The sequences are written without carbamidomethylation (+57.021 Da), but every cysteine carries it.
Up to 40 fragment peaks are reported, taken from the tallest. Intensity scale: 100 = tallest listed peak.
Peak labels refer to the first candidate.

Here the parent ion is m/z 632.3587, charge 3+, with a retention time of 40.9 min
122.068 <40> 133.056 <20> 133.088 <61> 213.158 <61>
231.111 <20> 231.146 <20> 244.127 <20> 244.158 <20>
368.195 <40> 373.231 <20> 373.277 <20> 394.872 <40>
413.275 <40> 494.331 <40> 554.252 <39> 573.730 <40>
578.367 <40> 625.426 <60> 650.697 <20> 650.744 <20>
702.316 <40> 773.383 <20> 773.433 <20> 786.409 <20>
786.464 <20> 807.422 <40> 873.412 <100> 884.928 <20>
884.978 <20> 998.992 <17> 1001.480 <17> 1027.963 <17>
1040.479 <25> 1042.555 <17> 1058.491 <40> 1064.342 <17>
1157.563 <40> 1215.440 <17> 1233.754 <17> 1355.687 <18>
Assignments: y4 at 554.252; y7 +TAF at 873.412; y8 +Q at 1001.480; y9 +G at 1058.491; y10 +V at 1157.563; b2 +VL at 213.158; b6 at 625.426; y9-H2O at 1040.479; b5-H2O at 494.331; internal LLVS at 413.275
Peptide: VLLVSLLVGQTAFSEYR
Certainty: 90%
Lower-ranked matches: none in contention
Modified residues: none | Theoretical neutral mass: 1894.0564 Da | Backbone bonds with an ion: 7 of 16 | Neutral mass: 1894.054 Da

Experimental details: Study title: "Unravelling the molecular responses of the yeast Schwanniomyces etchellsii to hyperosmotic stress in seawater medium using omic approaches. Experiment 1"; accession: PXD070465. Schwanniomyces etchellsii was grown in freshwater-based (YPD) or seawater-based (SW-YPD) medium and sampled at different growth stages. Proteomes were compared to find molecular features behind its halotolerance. Sample conditions: organism: Schwanniomyces etchellsii; strain: CECT 11406; material: yeast cells. The protein sample was treated with trypsin for digestion. Spectra from TripleTOF 6600+.